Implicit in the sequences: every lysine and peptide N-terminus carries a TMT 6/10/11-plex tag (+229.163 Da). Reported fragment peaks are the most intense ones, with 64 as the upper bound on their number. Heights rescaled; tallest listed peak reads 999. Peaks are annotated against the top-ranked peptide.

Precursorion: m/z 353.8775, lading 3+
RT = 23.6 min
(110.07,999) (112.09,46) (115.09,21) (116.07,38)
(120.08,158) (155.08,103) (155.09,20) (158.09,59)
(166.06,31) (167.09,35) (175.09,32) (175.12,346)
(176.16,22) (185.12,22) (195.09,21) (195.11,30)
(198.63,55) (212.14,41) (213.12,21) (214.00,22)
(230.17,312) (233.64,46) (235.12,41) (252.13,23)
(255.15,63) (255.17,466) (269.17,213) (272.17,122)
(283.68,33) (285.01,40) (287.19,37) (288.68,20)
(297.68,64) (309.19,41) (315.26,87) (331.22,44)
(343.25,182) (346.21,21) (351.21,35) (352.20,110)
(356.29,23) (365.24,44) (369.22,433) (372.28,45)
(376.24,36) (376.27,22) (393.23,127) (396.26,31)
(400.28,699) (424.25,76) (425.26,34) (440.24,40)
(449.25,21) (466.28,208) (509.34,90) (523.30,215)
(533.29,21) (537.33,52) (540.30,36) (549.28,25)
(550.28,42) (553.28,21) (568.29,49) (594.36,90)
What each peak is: 175.12: y1; 272.17: y2; 369.22: y3; 185.12: y3^2; 466.28: y4; 233.64: y4^2; 523.30: y5; 343.25: b1; 400.28: b2; 537.33: b3; 269.17: b3^2; 594.36: b4; 297.68: b4^2; 346.21: b5^2; 158.09: y1-NH3; 255.15: y2-NH3; 351.21: y3-H2O; 352.20: y3-NH3; 449.25: y4-NH3; 288.68: b4-H2O^2; 315.26: a1; 372.28: a2; 509.34: a3; 155.08: GP internal; 167.09: GH-CO internal; 195.09: GH internal; 195.11: PP internal; 252.13: GPP internal; 110.07: H immonium; 112.09: R-NH3 immonium; 230.17: cleaved tag
Suggested sequence: LGHGPPPR [99%]
Modified residues: only the fixed ones
Calculated monoisotopic mass: 1058.6188 Da
Explained intensity: 73%
Taxon: Equus caballus
Stretches of unproven order: none

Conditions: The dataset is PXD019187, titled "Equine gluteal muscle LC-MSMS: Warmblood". In terms of species, the sample is from Equus caballus. Proteins were digested with trypsin. Data were collected on Q Exactive HF.